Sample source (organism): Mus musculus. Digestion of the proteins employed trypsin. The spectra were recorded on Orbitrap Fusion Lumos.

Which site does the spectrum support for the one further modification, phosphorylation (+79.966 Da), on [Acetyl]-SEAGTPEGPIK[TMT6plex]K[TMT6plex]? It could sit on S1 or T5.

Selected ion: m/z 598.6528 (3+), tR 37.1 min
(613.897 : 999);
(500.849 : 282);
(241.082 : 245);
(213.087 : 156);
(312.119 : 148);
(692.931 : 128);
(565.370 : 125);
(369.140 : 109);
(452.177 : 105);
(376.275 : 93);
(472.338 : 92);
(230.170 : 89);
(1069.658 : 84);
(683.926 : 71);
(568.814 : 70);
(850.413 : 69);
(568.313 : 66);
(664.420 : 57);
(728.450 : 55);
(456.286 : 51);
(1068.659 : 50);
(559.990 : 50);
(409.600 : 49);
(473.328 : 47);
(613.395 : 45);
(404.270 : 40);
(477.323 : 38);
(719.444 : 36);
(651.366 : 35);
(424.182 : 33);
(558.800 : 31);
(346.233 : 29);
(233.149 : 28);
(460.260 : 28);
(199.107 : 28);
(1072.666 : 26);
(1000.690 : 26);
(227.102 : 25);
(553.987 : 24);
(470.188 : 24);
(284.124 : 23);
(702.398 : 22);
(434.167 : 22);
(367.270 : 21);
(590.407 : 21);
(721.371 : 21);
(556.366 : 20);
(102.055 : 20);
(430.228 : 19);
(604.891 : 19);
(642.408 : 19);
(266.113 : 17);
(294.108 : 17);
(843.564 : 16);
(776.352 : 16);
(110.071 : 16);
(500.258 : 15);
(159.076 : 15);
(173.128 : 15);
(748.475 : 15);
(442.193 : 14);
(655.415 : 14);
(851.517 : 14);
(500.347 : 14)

The site that agrees with y8++ at 664.420, y9++ at 692.931 and y10++ at 728.450 is S1 and not T5. [Acetyl]-S[Phospho]EAGTPEGPIK[TMT6plex]K[TMT6plex], with S1 as the site.

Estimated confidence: high
Annotated peaks:
imm. E	102.06
internal-GT	159.08
internal-TP	199.11
internal-PE	227.10
tag ion	230.17
b2-H3PO4	241.08
internal-PEG-H2O	266.11
internal-PEG	284.12
b3-H3PO4	312.12
y2++	367.27
b4-H3PO4	369.14
y1	376.28
b5-H3PO4	470.19
y4++	472.34
y5++	500.85
y6-H2O++	556.37
y6++	565.37
y7-H2O++	604.89
y7++	613.90
y8-H2O++	655.42
y8++	664.42
y9-H2O++	683.93
y9++	692.93
y10-H2O++	719.44
y10++	728.45
internal-PEGPIK[TMT6plex]	851.52
y5	1000.69